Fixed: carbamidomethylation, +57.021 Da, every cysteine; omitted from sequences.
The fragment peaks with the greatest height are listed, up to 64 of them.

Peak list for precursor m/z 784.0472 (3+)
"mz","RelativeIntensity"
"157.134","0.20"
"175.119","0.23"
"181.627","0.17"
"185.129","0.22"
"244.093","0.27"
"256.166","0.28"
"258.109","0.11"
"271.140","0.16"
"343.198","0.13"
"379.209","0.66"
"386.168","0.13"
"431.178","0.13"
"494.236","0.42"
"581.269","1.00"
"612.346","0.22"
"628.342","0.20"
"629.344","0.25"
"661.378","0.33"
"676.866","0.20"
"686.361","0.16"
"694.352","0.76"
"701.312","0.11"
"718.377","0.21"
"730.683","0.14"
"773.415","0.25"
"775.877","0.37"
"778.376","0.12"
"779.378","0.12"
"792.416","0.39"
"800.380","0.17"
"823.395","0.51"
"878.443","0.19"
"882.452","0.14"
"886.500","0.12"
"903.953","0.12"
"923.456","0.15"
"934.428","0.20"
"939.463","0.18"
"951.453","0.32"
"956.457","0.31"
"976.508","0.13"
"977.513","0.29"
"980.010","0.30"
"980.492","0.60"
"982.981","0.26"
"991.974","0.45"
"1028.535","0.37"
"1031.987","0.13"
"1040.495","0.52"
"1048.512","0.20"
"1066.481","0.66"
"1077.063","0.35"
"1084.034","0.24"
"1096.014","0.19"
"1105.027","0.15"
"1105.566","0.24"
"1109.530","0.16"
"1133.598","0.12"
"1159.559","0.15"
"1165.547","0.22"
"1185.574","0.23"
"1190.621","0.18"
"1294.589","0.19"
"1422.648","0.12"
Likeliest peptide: AAQDSDLVKQEVDQELSN(deam)GFR (0.99)
Molecular formula: C98H156N28O39; Theoretical neutral mass: 2349.1084 Da; Residues the ladder does not order: A1-Q3, D6-L7, G19-F20
Labelled peaks:
581.269,y5
694.352,y6
1066.481,y9
379.209,y3
1040.495,y18^2+
823.395,y7
494.236,y4
775.877,y13^2+
951.453,y8
244.093,internal QD
982.981,y17^2+
175.119,y1
1185.574,b11
1165.547,y10
934.428,y8-NH3
1294.589,y11
1096.014,y19-NH3^2+
939.463,y16^2+
800.380,b8
271.140,b3
386.168,b4
1031.987,y18-NH3^2+
431.178,internal DSDL
1422.648,y12
778.376,parent-NH3^3+
258.109,internal QE
701.312,b7

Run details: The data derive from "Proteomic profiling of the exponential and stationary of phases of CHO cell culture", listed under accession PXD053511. The specimen is from Cricetulus griseus. Sample details: strain: CHO-K1GS (non-antibody producing); material: cell pellet; medium: CD FortiCHO with 4 mM L-glutamine; treatment: cycloheximide before harvest; dose: 100 µg/ml for 5 min; time: 96 h (exponential phase). Protease for the digest: trypsin. Acquired on Orbitrap Eclipse with HCD.